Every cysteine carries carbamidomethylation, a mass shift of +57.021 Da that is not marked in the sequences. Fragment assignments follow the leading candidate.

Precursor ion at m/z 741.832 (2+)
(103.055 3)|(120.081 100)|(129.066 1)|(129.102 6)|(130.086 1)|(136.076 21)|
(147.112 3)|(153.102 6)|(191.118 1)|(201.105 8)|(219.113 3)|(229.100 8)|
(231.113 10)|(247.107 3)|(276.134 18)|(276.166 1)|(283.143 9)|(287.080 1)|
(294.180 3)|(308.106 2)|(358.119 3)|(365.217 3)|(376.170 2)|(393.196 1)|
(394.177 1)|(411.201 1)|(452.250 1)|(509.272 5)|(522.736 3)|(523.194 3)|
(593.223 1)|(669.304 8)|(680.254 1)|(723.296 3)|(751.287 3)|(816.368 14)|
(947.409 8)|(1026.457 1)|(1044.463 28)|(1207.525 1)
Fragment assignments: 147.112 = y1 | 294.180 = y2 | 365.217 = y3 | 452.250 = y4 | 509.272 = y5 | 669.304 = y6 | 816.368 = y7 | 947.409 = y8 | 1044.463 = y9 | 522.736 = y9^2 | 1207.525 = y10 | 129.066 = b2 | 276.134 = b3 | 129.102 = y1-H2O | 130.086 = y1-NH3 | 1026.457 = y9-H2O | 191.118 = int AF-CO | 201.105 = int PM-CO | 219.113 = int AF | 229.100 = int PM | 308.106 = int FC | 376.170 = int PMF | 593.223 = int PMFCG | 680.254 = int PMFCGS | 120.081 = immonium F | 136.076 = immonium Y
Ranked matches:
* GAFYPMFCGSAFK (prob. 0.99)
Mods: only the fixed ones; Elemental formula: C70H95N15O17S2; Calculated monoisotopic mass: 1481.6472 Da; Intensity explained: 84%; Backbone bonds with an ion: 11 of 12; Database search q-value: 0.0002; Protein: Elongation factor G (fusA, N0B7G1); Protein positions: 257-269; Precursor neutral mass: 1481.649 Da

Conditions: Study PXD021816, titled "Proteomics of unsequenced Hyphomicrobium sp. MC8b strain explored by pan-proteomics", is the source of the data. Organism: Hyphomicrobium sp. MC8b. Experimental condition: strain: MC8b; material: cells; medium: mineral minimal medium; time: exponential phase; genome: PRJEB40967. Digestion protease: trypsin. Mass spectrometer: Q Exactive HF.